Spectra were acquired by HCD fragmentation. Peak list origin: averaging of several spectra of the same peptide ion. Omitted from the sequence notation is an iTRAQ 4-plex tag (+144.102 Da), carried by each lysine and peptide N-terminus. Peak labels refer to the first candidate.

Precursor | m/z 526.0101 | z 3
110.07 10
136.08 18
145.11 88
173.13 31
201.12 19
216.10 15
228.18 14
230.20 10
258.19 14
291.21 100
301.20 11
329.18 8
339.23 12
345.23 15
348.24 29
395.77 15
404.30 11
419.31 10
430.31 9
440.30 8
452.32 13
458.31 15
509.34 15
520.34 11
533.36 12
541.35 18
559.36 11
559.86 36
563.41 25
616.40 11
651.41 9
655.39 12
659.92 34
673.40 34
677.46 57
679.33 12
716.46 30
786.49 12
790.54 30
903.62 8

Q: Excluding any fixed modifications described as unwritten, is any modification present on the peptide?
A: No, there is none to report.

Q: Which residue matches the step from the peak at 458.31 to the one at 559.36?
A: The step is 101.05; threonine (T) has residue mass 101.05 and matches it.

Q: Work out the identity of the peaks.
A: 291.21: y1 +K | 563.41: y2 +K | 677.46: y3 +N | 339.23: y3^2 | 790.54: y4 +I | 395.77: y4^2 | 903.62: y5 +L | 452.32: y5^2 | 509.34: y6^2 +N | 559.86: y7^2 +T | 616.40: y8^2 +I | 659.92: y9^2 +S | 258.19: b1 +I | 345.23: b2 +S | 458.31: b3 +I | 559.36: b4 +T | 673.40: b5 +N | 786.49: b6 +L | 651.41: y9-17^2 | 440.30: b3-18 | 541.35: b4-18 | 655.39: b5-18 | 230.20: a1 | 430.31: a3 | 520.34: precursor-17^3 | 173.13: SI-28 internal | 201.12: SI internal | 216.10: TN internal | 329.18: ITN internal | 145.11: cleaved tag

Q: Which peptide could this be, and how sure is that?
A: ISITNLINKK
Certainty: confident, 99%
Close rivals: none

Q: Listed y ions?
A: y1, y2, y3, y4, y5, y6, y7, y8 and y9.